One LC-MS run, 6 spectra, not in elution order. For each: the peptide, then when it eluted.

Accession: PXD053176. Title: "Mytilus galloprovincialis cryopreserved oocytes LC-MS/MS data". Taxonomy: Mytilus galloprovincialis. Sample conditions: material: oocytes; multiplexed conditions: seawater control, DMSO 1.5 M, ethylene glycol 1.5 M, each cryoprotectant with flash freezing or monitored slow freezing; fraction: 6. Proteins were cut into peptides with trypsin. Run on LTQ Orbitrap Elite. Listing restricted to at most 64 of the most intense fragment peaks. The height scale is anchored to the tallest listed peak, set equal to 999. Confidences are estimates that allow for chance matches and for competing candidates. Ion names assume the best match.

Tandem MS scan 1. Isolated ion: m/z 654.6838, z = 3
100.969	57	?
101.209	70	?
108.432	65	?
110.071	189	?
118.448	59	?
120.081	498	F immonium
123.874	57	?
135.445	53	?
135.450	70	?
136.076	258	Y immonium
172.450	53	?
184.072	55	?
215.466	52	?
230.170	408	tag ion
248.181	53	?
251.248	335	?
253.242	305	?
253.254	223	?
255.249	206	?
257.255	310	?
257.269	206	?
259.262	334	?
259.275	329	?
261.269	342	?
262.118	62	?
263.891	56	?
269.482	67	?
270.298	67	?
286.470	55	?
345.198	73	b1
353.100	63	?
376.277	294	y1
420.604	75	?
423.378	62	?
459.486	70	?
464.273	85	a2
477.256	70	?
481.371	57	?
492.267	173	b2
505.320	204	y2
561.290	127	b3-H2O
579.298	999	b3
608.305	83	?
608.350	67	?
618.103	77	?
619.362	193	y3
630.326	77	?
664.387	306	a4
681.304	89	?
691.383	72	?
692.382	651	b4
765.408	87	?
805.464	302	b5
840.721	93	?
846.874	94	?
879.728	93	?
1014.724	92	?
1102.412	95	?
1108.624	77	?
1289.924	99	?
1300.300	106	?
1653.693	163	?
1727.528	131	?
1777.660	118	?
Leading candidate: [+229.1629]-DFSIIFNNYNEK[+229.1629]
Confidence: 99%
RT: 155.8 min

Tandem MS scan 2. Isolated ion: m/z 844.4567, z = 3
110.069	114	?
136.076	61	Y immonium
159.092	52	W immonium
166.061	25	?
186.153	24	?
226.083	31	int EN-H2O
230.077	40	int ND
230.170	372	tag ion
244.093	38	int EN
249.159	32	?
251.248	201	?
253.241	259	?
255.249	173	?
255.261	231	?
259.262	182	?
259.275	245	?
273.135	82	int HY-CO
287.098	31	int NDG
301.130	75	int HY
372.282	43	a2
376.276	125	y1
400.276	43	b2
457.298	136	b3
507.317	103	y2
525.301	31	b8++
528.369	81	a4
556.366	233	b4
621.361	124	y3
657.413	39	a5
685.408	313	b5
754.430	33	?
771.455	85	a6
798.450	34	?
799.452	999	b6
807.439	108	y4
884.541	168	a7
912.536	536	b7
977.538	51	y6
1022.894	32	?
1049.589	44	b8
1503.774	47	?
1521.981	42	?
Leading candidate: [+229.1629]-GIGVENIHYLNDGLWNMK[+229.1629]
Confidence: 99%
RT: 151.7 min

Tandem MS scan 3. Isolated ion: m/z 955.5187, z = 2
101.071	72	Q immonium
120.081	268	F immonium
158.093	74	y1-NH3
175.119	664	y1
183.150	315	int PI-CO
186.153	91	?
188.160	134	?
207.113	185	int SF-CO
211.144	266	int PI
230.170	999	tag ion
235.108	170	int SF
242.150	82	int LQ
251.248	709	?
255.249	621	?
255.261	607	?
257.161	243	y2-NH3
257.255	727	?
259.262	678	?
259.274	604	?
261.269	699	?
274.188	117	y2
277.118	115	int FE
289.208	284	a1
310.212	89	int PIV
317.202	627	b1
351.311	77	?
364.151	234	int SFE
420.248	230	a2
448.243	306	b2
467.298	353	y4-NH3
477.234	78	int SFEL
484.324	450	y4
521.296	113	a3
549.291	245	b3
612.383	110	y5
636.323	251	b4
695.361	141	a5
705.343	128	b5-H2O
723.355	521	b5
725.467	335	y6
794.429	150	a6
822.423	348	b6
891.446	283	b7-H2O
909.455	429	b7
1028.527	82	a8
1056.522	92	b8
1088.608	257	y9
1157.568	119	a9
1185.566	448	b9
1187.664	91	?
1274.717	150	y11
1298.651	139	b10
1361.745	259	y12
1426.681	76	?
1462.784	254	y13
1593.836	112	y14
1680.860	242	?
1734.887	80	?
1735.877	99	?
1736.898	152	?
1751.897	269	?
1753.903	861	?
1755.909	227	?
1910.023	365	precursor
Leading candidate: [+229.1629]-SMTSSVSFELQPIVR
Confidence: 99%
RT: 141.9 min

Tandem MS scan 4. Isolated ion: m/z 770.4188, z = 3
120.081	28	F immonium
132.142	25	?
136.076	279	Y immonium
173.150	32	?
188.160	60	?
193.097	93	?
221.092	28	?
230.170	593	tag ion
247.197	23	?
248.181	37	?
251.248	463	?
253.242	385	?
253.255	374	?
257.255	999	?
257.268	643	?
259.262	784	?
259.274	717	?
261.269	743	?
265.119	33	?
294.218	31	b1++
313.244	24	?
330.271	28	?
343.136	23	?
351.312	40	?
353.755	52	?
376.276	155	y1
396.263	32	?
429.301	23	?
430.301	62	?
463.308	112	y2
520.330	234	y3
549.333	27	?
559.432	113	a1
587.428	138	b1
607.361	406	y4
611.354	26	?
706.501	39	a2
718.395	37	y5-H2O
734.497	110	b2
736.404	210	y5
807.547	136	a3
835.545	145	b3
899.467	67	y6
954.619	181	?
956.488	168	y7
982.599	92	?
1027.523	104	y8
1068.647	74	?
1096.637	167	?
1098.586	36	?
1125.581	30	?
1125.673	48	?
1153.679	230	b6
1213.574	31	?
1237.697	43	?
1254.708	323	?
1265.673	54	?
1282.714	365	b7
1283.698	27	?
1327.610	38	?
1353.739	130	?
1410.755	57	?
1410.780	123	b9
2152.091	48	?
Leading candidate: [+229.1629]-K[+229.1629]FTFNGEAGYESGSK[+229.1629]
Confidence: 99%
RT: 102.3 min

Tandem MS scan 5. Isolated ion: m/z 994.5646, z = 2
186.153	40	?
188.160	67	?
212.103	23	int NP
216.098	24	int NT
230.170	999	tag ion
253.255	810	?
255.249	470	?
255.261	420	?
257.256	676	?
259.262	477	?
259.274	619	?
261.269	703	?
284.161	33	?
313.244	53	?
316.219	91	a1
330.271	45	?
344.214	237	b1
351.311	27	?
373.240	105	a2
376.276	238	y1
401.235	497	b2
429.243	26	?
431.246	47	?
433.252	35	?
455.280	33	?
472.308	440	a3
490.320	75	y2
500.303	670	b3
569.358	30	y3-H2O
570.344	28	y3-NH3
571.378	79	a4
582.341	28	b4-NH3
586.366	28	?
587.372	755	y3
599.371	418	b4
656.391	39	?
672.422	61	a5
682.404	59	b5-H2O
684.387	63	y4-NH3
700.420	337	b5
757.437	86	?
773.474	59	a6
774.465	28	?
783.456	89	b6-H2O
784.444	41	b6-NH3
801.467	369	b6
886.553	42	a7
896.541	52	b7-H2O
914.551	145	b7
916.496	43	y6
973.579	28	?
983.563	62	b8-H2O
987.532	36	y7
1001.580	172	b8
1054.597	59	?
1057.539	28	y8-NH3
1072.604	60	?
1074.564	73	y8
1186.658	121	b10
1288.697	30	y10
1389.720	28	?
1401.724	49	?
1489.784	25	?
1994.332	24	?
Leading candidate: [+229.1629]-NGVVTTISANTNPNK[+229.1629]
Confidence: 99%
RT: 94.4 min

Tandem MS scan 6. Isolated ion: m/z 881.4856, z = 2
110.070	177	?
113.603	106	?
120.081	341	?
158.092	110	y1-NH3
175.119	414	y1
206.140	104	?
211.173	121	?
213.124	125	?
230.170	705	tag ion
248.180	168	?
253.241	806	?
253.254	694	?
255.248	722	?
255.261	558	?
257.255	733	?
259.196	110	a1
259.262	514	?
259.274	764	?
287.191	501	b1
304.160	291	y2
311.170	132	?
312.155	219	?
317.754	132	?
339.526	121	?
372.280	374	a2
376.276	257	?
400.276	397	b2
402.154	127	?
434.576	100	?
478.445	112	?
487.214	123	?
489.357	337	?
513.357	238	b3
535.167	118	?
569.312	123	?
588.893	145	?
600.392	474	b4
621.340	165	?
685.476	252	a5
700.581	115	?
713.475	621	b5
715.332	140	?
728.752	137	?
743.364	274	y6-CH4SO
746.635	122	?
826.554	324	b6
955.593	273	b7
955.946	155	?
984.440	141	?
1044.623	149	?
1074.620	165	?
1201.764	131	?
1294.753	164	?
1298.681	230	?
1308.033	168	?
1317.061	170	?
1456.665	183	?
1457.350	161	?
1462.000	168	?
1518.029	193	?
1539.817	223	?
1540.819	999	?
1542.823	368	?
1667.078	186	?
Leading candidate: [+229.1629]-GILSLLEM[+15.9949]NLEER
Confidence: 99%
RT: 191.4 min